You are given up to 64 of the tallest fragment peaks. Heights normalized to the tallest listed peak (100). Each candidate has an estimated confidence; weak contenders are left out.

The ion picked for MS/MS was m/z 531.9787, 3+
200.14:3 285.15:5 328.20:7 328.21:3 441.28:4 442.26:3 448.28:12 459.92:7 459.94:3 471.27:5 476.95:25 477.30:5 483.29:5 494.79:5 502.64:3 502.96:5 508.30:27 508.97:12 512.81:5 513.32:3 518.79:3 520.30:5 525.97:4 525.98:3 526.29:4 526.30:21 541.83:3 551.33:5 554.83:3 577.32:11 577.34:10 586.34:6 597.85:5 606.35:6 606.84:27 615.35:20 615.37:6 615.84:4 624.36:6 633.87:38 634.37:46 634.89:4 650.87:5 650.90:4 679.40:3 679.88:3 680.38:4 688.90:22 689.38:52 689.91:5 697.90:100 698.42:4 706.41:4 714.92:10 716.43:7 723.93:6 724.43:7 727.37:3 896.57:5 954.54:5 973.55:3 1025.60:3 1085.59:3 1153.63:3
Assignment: AKQIEEARKVFKF
Confidence: 0.99
Next best: nothing close
PTMs: none | Monoisotopic mass: 1592.9039 Da | Precursor mass error: +6.5 ppm | Cleavages seen: 9 of 12 | Protein: Glutathione S-transferase A2 (Gsta2, P10648) | Location: 210-222 | Order not fixed by the main ion series: A7-V10
Fragment assignments:
b2 200.14
b3 328.20
b4 441.28
y7++ 448.28
y12+++ 508.30
y8++ 512.81
b9-H2O++ 518.79
precursor-H2O+++ 525.97
precursor-NH3+++ 526.30
y9++ 577.32
b10++ 577.34
y10++ 633.87
y10++ isotope 634.37
b11++ 650.87
y11-H2O++ 688.90
y11-NH3++ 689.38
y11++ 697.90
b12-NH3++ 706.41
b12++ 714.92
y9 1153.63

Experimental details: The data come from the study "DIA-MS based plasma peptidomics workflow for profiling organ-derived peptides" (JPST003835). The sample analysed here came from Mus musculus. Conditions of this sample: material: liver; extract: endogenous peptide extract. The workflow contained no protease digestion step. Acquisition instrument: timsTOF HT.